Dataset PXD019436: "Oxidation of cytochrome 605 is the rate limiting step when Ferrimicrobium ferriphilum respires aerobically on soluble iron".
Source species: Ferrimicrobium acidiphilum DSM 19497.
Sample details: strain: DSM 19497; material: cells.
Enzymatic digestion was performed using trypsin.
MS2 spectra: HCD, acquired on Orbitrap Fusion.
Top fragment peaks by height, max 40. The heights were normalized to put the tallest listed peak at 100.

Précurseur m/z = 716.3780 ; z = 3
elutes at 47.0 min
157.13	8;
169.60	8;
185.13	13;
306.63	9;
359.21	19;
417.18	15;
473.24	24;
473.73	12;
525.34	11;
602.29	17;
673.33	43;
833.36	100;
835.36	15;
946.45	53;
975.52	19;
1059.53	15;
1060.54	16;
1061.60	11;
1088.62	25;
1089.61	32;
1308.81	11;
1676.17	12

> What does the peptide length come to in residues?
20 residues.

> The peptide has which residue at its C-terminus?
R = arginine.

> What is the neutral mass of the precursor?
The calculation (m/z − 1.00728) × 3 returns 2146.112 Da.

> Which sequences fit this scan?
ALIGAVYETGILLC[Carbamidomethyl]AENPSR
Posterior probability: 99%

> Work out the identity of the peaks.
157.13 a2
185.13 b2
359.21 y3
417.18 y7++
473.24 y4
525.34 b6
602.29 y5
673.33 y6
833.36 y7
946.45 y8
975.52 b10
1059.53 y9
1060.54 y9 M+1

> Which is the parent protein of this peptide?
Proteasome subunit alpha 2 (prcA2, A0A0D8FY35), residues 29 to 48.

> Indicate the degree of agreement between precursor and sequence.
Computed m/z 716.3770, giving +1.4 ppm error.

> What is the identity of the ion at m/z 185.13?
The ion b2 gives the peak at m/z 185.13; it corresponds to the first 2 residues (AL), charge 1+.

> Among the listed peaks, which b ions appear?
b2, b6 and b10.